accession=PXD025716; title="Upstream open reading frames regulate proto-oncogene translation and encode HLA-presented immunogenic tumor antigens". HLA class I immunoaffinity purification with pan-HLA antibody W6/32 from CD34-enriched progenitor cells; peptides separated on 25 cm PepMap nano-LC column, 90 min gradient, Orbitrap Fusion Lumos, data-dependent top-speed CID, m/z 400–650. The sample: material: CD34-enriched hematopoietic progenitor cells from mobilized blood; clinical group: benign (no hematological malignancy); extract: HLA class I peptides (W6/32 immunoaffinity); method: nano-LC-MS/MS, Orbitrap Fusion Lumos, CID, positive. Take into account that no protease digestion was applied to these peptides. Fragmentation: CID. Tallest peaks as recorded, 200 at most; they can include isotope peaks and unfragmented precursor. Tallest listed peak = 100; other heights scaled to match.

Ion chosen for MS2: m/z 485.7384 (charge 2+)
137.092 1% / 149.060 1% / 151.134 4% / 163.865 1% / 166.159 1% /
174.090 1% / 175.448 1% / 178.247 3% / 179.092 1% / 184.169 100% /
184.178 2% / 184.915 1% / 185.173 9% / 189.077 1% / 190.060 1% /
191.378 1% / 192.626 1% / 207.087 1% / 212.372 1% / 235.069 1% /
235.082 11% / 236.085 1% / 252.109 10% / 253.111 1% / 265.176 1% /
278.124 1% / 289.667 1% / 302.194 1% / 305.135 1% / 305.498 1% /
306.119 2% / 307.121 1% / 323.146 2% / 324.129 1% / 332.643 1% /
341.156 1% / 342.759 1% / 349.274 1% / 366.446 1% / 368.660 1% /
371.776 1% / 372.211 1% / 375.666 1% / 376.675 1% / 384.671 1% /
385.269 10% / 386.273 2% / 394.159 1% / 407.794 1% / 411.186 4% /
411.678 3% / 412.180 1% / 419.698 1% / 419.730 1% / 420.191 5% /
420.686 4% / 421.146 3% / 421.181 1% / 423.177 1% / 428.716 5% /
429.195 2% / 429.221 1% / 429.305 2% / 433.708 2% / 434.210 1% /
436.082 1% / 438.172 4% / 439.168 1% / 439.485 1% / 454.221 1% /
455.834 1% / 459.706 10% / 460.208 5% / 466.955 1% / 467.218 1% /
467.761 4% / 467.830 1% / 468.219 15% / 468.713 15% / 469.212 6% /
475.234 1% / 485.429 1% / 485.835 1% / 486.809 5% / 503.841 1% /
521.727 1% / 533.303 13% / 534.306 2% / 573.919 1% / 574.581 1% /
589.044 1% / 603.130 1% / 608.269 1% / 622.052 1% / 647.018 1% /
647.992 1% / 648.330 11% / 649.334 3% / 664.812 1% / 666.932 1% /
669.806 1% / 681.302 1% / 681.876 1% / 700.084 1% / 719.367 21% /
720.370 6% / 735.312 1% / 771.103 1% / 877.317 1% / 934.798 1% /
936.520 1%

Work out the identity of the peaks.
y5 at 533.30, y6 at 648.33, y7 at 719.37, y8 2+ at 428.72, b2 at 252.11, b3 at 323.15, b4 at 438.17, b6 at 681.30, b6 2+ at 341.16, b7 2+ at 376.68, b8 2+ at 420.19, b2-NH3 at 235.08, b3-H2O at 305.14, b3-NH3 at 306.12, b4-NH3 at 421.15, b6-NH3 2+ at 332.64, b7-NH3 at 735.31, b8-H2O 2+ at 411.19, b8-NH3 2+ at 411.68, HAD internal at 324.13, b2-NH3 13C at 236.09, b2 13C at 253.11, b3-NH3 13C at 307.12, b8-NH3 2+ 13C at 412.18, y8 2+ 13C at 429.22, y5 13C at 534.31, y6 13C at 649.33, y7 13C at 720.37

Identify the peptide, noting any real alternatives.
NHADSRASL - 99%

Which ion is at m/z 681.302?
What appears at m/z 681.302 is b6, namely the first 6 residues (NHADSR), charge 1+.

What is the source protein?
Dedicator of cytokinesis protein 10 (DOCK10, Q96BY6), residues 1282 to 1290.

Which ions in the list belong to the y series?
y5, y6, y7 and y8.